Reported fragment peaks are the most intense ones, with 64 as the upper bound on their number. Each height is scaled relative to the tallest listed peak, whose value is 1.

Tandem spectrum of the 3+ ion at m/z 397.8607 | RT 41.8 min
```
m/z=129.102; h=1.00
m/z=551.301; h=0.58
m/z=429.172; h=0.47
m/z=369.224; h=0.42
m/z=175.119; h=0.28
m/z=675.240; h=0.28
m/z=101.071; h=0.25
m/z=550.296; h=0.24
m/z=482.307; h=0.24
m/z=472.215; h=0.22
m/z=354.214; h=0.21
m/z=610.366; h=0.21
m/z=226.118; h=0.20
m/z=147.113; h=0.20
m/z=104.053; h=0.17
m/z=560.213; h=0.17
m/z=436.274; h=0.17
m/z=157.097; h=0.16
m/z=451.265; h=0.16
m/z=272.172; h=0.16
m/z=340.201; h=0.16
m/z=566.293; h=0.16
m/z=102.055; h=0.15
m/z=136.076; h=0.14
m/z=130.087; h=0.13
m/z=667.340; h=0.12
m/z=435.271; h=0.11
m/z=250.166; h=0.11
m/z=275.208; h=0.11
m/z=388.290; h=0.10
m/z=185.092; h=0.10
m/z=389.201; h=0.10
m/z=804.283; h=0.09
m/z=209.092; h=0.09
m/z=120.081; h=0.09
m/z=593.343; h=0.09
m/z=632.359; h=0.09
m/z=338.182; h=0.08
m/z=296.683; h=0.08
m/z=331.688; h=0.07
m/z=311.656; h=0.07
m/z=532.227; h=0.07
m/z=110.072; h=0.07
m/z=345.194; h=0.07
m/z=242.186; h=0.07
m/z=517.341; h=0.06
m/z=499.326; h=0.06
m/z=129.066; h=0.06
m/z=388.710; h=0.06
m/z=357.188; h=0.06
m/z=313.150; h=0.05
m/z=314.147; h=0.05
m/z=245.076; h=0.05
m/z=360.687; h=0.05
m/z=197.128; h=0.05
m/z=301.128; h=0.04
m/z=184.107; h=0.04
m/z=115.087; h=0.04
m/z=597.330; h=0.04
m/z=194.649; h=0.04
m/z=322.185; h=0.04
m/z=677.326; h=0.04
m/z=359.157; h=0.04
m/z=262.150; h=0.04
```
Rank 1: [+27.9949]-ERDMDELKK
Probability: 0.80
Alternatives: none found
Measured neutral mass: 1190.560 Da
Fragment matches: [(129.102, "y(1)-H2O"), (429.172, "b(3)"), (675.240, "b(5)"), (147.113, "y(1)"), (104.053, "imm M"), (560.213, "b(4)"), (102.055, "imm E"), (130.087, "y(1)-NH3"), (250.166, "y(4)-H2O^2+"), (275.208, "y(2)"), (388.290, "y(3)"), (804.283, "b(6)"), (632.359, "y(5)"), (517.341, "y(4)"), (499.326, "y(4)-H2O"), (314.147, "b(2)"), (194.649, "y(3)^2+")]

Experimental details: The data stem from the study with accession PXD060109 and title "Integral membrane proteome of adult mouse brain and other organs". Source organism: Mus musculus. Conditions of this sample: genotype: wild type; material: kidney; extract: integral membrane fraction (carbonate-extracted); time: adult. The peptides come from proteins digested with trypsin.